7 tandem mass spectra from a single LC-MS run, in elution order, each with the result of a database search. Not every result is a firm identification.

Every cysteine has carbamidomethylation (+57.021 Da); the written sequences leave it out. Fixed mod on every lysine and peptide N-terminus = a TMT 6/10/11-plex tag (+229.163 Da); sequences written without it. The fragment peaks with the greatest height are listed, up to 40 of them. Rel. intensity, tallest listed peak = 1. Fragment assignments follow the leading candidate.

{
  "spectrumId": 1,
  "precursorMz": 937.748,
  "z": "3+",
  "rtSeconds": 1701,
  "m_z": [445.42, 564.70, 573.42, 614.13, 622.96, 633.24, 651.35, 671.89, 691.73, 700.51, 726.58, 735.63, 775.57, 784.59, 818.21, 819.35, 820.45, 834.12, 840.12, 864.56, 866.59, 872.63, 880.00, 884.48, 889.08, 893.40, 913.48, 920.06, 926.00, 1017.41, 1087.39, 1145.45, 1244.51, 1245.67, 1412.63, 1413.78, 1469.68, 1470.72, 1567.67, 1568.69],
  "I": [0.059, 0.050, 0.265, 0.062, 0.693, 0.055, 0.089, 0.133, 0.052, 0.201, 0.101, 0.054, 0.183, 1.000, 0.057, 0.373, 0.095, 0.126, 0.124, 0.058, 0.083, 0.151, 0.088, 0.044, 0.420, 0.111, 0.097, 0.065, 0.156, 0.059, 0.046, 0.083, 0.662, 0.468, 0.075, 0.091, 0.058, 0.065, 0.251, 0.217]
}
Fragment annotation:
m/z 573.42: b8(2+) or a3
m/z 622.96: y12-98(2+) or b9(2+)
m/z 651.35: y13-98(2+)
m/z 671.89: y12(2+)
m/z 700.51: y13(2+)
m/z 726.58: b12-18(2+) or y14-18(2+)
m/z 784.59: y15(2+)
m/z 818.21: b5
m/z 819.35: y7
m/z 820.45: y7 M+1
m/z 834.12: y16(2+)
m/z 889.08: y17-18(2+)
m/z 1017.41: b7
m/z 1087.39: y9
m/z 1145.45: b8
m/z 1244.51: b9
m/z 1245.67: b9 M+1
m/z 1412.63: b11
m/z 1470.72: y14
m/z 1567.67: y15
Putative IDs:
#1 QENCGAQQVPAGPGTST(+79.97)PPSS(+79.97)PVR [possible]
#2 QENCGAQQVPAGPGTS(+79.97)TPPSS(+79.97)PVR [unlikely]
#3 QENCGAQQVPAGPGTST(+79.97)PPS(+79.97)SPVR [unlikely]
#4 QENCGAQQVPAGPGT(+79.97)STPPSS(+79.97)PVR [unlikely]
The peaks do not settle the modification site.

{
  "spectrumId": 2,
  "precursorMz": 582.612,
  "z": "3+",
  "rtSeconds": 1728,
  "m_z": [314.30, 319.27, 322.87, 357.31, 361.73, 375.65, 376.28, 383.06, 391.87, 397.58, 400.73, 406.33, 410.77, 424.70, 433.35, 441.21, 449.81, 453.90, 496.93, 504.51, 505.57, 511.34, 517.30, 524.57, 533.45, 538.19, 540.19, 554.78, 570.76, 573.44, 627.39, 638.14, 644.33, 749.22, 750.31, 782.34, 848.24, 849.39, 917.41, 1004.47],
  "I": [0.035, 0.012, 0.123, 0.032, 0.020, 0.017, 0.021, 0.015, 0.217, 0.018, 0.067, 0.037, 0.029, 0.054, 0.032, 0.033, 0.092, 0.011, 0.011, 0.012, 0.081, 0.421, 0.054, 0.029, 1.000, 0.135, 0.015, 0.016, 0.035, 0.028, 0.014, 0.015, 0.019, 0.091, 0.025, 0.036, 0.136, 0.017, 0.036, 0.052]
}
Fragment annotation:
m/z 322.87: y4(2+)
m/z 357.31: y5-98(2+)
m/z 376.28: y1
m/z 400.73: y6-98(2+)
m/z 406.33: y5(2+)
m/z 424.70: b6(2+)
m/z 433.35: y2
m/z 449.81: y6(2+)
m/z 848.24: b6
m/z 849.39: b6 M+1
m/z 917.41: b7-18
m/z 1004.47: b8-98
Putative IDs:
#1 SGPS(+79.97)PLSS(+79.97)PNGK [likely]
#2 S(+79.97)GPSPLSS(+79.97)PNGK [unlikely]
The peaks do not settle the modification site.

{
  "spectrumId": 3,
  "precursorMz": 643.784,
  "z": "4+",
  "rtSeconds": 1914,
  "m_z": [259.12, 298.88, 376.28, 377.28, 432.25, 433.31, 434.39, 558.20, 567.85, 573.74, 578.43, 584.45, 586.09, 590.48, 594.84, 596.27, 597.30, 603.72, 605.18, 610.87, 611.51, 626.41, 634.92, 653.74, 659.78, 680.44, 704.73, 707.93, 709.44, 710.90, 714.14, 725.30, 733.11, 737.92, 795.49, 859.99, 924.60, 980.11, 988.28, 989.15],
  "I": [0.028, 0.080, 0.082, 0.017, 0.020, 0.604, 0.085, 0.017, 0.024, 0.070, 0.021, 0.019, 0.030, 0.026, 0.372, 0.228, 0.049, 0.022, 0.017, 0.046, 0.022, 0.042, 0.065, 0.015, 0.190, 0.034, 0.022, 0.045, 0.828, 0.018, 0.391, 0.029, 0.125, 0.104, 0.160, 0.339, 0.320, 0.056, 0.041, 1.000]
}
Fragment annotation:
m/z 298.88: y3(2+)
m/z 376.28: y1
m/z 377.28: y1 M+1
m/z 433.31: y2
m/z 434.39: y2 M+1
m/z 573.74: b6-98(2+)
m/z 578.43: y3-18
m/z 596.27: y3
m/z 597.30: y3 M+1
m/z 680.44: b7(2+)
m/z 725.30: y4
m/z 737.92: b8(2+)
m/z 795.49: b9(2+)
m/z 859.99: b10(2+)
m/z 924.60: b11(2+)
m/z 980.11: b12-18(2+)
m/z 989.15: b12(2+)
Putative IDs:
#1 KMS(+79.97)DDEDDDEEEYGK [confident]
Cleavages seen: 8 of 14

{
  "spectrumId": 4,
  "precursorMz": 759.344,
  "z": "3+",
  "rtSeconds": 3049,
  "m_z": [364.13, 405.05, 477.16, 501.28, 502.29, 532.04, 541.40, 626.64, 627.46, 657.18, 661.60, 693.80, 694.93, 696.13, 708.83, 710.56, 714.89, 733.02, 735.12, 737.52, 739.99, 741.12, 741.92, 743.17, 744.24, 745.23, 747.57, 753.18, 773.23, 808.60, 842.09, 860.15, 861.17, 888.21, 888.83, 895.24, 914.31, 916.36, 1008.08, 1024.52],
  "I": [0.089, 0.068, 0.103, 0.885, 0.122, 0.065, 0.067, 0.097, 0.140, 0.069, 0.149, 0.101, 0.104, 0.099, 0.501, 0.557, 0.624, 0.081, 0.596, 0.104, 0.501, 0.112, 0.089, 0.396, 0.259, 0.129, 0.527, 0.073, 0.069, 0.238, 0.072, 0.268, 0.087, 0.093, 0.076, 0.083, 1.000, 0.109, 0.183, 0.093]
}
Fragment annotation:
m/z 477.16: y4
m/z 501.28: b3
m/z 502.29: b3 M+1
m/z 541.40: b9(2+)
m/z 626.64: y11(2+)
m/z 627.46: b11(2+)
m/z 708.83: b12(2+)
m/z 735.12: y13(2+)
m/z 743.17: b13-18(2+)
m/z 773.23: y6
m/z 808.60: b6
m/z 842.09: y7-18
m/z 860.15: y7
m/z 861.17: y7 M+1
m/z 888.21: y16(2+)
m/z 1008.08: b17(2+)
m/z 1024.52: b8
Putative IDs:
#1 TAVPPLSEGDGYSS(+79.97)ENTSR [possible]
#2 TAVPPLSEGDGYS(+79.97)SENTSR [unlikely]
#3 TAVPPLSEGDGYSSENT(+79.97)SR [unlikely]
#4 TAVPPLSEGDGYSSENTS(+79.97)R [unlikely]
The peaks do not settle the modification site.

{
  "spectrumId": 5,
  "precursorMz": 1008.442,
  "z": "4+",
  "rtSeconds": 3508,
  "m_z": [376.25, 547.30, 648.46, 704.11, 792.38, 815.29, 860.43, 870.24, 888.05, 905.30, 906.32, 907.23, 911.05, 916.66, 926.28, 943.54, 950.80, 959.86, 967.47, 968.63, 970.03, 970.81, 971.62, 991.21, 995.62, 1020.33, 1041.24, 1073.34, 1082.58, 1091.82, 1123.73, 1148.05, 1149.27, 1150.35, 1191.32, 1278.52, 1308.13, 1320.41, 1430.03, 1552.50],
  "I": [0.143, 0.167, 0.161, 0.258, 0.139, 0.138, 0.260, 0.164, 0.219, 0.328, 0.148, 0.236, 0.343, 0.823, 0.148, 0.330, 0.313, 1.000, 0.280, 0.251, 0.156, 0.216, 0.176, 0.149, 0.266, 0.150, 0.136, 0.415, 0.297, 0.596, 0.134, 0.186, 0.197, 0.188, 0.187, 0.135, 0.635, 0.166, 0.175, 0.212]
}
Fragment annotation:
m/z 376.25: y1
m/z 547.30: y3
m/z 648.46: y4
m/z 704.11: b11(2+)
m/z 792.38: b6
m/z 815.29: y5
m/z 888.05: y11(2+)
m/z 905.30: b7
m/z 906.32: b7 M+1
m/z 916.66: y12(2+)
m/z 1020.33: b8
m/z 1091.82: b18-18(2+)
m/z 1191.32: y17(2+)
m/z 1430.03: b22(2+)
Putative IDs:
#1 GGTMTDLDEQEDESMETTGKDEDENS(+79.97)TGNK [possible]
#2 GGTMTDLDEQEDES(+79.97)METTGKDEDENSTGNK [unlikely]
#3 GGTMTDLDEQEDESMETT(+79.97)GKDEDENSTGNK [unlikely]
#4 GGTMTDLDEQEDESMET(+79.97)TGKDEDENSTGNK [unlikely]
The peaks do not settle the modification site.

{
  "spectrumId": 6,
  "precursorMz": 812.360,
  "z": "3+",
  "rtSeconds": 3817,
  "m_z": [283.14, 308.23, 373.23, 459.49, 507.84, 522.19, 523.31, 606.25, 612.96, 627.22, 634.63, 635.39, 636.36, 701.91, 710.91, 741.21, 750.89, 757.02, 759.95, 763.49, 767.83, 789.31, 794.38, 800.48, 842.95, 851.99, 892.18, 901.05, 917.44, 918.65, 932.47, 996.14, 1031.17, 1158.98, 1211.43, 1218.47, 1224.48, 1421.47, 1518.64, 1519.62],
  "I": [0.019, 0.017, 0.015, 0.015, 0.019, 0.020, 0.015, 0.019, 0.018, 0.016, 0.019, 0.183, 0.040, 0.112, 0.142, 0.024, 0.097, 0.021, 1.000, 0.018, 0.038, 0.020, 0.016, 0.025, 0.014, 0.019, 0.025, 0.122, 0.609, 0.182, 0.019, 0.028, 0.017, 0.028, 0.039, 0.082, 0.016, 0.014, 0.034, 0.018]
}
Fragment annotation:
m/z 635.39: b3
m/z 636.36: b3 M+1
m/z 710.91: y13-98(2+)
m/z 750.89: y13-18(2+)
m/z 759.95: y13(2+)
m/z 789.31: b5
m/z 901.05: y16(2+)
m/z 917.44: b6
m/z 996.14: y8
m/z 1211.43: y10
m/z 1421.47: y12
m/z 1518.64: y13
m/z 1519.62: y13 M+1
Putative IDs:
#1 EYIPGQPPLSQSS(+79.97)DSS(+79.97)PTR [possible]
#2 EYIPGQPPLSQS(+79.97)SDSS(+79.97)PTR [unlikely]
#3 EYIPGQPPLSQSSDS(+79.97)S(+79.97)PTR [unlikely]
#4 EYIPGQPPLS(+79.97)QSSDSS(+79.97)PTR [unlikely]
The peaks do not settle the modification site.

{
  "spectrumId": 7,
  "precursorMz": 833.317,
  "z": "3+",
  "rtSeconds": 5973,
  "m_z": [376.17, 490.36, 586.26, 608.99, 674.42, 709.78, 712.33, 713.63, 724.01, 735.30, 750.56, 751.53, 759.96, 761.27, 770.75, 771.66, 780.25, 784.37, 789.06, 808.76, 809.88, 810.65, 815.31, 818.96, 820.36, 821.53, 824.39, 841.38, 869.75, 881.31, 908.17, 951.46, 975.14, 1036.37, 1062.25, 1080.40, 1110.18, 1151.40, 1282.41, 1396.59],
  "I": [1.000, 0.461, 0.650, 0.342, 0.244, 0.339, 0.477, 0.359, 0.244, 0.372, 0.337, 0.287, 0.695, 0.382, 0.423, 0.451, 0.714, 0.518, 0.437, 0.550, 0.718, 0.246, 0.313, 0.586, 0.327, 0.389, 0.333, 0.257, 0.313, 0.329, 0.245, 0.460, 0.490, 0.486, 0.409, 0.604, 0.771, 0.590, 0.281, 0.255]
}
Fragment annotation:
m/z 674.42: y11(2+)
m/z 820.36: b11(2+)
m/z 841.38: y7-18
m/z 869.75: b12(2+)
m/z 1036.37: b15(2+)
m/z 1110.18: b16(2+)
m/z 1151.40: b7
Putative IDs:
#1 YFAES(+79.97)DEEEDDVDFAM(+15.99)FN [possible]
#2 Y(+79.97)FAESDEEEDDVDFAM(+15.99)FN [unlikely]
The peaks do not settle the modification site.

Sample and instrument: The sample was taken from Homo sapiens. Conditions of this sample: strain: HEK293T; material: cells; extract: phosphopeptide enrichment (Fe-NTA); fraction: 3. Digest: trypsin. Spectra were acquired by CID fragmentation; the instrument was Orbitrap Fusion Lumos. Fragment m/z values are accurate only to about 0.5.